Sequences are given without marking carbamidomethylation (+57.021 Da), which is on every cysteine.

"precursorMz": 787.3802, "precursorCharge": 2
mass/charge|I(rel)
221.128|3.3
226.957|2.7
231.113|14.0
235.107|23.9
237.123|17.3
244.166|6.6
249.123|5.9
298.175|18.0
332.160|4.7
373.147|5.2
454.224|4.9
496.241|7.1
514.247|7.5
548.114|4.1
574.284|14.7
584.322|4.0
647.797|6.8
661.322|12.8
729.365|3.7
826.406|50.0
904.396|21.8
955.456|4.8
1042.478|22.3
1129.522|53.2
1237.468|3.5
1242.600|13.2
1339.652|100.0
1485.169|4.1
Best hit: YAPLSFRNPM[+15.9949]M[+15.9949]SK
Reliability: strong, 90%
Calculated mass: 1572.7429 Da | From protein: Vesicle transport through interaction with t-SNAREs homolog 1B (VTI1B, Q9UEU0) | Position in protein: 68-80 | Organism: Homo sapiens | Neutral mass: 1572.746 Da
Assigned peaks:
b(2) 235.11
internal PLS 298.18
b(3) 332.16
y(8) 1042.48
y(9) 1129.52
y(10) 1242.60
y(11) 1339.65

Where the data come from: Taxon: Homo sapiens. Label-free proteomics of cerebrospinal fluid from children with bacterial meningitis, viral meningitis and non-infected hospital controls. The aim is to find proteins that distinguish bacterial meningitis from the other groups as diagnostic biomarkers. Experimental condition: material: cerebrospinal fluid. The peptides come from proteins digested with trypsin. Mass spectrometer used: Q Exactive. Processing: isotope clusters collapsed and converted to charge 1; other peaks left as measured.